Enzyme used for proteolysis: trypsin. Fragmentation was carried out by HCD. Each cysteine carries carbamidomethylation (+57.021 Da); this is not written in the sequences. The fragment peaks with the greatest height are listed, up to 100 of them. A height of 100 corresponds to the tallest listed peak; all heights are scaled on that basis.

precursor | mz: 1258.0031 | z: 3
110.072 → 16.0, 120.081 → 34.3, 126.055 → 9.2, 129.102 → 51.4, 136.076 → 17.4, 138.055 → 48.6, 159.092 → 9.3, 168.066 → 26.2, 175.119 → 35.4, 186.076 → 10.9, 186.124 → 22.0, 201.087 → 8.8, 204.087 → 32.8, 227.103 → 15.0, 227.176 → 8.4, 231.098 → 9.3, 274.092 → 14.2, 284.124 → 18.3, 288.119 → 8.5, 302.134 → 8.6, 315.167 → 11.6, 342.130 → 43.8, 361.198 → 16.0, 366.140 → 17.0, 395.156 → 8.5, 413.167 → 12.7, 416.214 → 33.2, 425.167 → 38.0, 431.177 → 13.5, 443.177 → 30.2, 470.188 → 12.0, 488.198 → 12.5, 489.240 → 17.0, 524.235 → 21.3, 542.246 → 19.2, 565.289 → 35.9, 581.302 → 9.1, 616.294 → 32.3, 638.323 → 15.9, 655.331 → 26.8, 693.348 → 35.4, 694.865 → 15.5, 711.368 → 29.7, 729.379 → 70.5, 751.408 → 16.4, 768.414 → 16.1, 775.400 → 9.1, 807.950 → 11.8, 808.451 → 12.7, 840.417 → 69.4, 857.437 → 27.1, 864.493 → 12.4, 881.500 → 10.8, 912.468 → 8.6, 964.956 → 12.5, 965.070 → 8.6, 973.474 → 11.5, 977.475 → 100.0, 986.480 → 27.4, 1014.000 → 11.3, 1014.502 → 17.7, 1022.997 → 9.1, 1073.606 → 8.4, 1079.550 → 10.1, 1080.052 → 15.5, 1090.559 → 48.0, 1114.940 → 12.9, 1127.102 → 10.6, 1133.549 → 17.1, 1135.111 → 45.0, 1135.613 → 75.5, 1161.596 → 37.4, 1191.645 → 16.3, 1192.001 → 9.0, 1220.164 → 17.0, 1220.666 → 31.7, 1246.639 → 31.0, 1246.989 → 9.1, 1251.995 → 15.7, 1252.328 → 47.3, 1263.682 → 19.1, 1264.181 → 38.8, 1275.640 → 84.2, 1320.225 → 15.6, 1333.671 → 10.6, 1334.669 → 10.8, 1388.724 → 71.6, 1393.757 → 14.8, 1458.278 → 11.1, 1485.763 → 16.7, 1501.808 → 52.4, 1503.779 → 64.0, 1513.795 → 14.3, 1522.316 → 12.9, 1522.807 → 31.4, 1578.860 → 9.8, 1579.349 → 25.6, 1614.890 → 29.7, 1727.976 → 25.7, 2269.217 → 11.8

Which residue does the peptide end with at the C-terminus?
Arginine, written R.

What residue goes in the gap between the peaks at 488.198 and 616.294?
The separation is 128.096, consistent with lysine (K) at residue mass 128.095.

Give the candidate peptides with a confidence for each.
EATEGKIQEFLSGLPEDTVLLLLNAIHFQGFWR
ID confidence: 99%
Other possibilities: none

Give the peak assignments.
  110.072 imm(H)
  120.081 imm(F)
  159.092 imm(W)
  175.119 y1
  186.124 int GK
  201.087 b2
  227.103 int PE
  227.176 int LL
  231.098 int TE
  284.124 b3-H2O
  288.119 int TEG
  302.134 b3
  315.167 int EGK
  342.130 int PED
  361.198 y2
  413.167 b4-H2O
  416.214 int TEGK
  431.177 b4
  443.177 int PEDT
  470.188 b5-H2O
  488.198 b5
  489.240 y7++
  542.246 int PEDTV
  565.289 y4
  581.302 y9++
  616.294 b6
  638.323 y10++
  655.331 int PEDTVL
  693.348 y5
  694.865 y11++
  711.368 b7-H2O
  729.379 b7
  751.408 y12++
  807.950 y13++
  808.451 y13++ M+1
  840.417 y6
  857.437 b8
  864.493 y14++
  964.956 b18-NH3++
  973.474 b18++
  977.475 y7
  986.480 b9
  1014.000 b19-H2O++
  1014.502 b19-NH3++
  1079.550 b20++
  1080.052 b20++ M+1
  1090.559 y8
  1133.549 b10
  1135.111 y19++
  1135.613 y19++ M+1
  1161.596 y9
  1191.645 y20++
  1220.164 y21++
  1220.666 y21++ M+1
  1246.639 b11
  1251.995 p-H2O+++
  1252.328 p-NH3+++
  1263.682 y22++
  1264.181 y22++ M+1
  1275.640 y10
  1320.225 y23++
  1333.671 b12
  1334.669 b12 M+1
  1388.724 y11
  1393.757 y24++
  1458.278 y25++
  1485.763 b14-H2O
  1501.808 y12
  1503.779 b14
  1513.795 y26-NH3++
  1522.316 y26++
  1522.807 y26++ M+1
  1578.860 y27++
  1579.349 y27++ M+1
  1614.890 y13
  1727.976 y14
  2269.217 y19

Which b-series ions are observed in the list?
b2, b3, b4, b5, b6, b7, b8, b9, b10, b11, b12, b14, b18 and b20.